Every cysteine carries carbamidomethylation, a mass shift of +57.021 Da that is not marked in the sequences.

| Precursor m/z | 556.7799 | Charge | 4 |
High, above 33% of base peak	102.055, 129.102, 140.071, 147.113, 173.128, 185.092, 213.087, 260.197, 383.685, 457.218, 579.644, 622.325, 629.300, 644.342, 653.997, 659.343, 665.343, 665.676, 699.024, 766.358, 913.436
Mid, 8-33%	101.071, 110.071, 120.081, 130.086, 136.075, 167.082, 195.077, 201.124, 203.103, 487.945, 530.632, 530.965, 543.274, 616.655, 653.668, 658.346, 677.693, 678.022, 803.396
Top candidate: ETEQM[+15.9949]QRYNQRLIEELK, 0.99
Mods: oxidation on M5
Chemical formula: C93H154N28O33S
Calculated monoisotopic mass: 2223.0954 Da
Precursor error: -2.2 ppm
Explained intensity: 50%
Ion assignments:
ion	m/z
imm. Q	101.07
a1	102.06
y1-H2O	129.10
y1-NH3	130.09
imm. Y	136.08
y1	147.11
a2	203.10
b2-H2O	213.09
y2	260.20
y11+++	487.95
y12+++	530.63
y12+++ iso1	530.97
y13+++	579.64
y14+++	622.33
y15+++	665.34
y15+++ iso1	665.68
y16+++	699.02

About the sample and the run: The biological material was derived from Homo sapiens. Digested with trypsin. The method of fragmentation was HCD.